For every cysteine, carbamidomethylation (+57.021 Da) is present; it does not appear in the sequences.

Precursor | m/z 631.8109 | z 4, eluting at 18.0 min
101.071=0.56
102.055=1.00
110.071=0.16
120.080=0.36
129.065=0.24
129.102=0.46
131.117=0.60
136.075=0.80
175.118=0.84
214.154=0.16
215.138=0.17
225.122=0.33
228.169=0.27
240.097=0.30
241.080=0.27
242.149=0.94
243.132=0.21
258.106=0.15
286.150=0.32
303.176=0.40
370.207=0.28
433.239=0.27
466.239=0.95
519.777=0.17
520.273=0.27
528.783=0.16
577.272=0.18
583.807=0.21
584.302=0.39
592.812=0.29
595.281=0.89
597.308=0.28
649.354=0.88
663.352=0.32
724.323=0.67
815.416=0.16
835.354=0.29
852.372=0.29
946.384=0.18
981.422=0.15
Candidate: no peptide assigned

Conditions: Proteins were cut into peptides with trypsin. Setup: Q Exactive HF, HCD.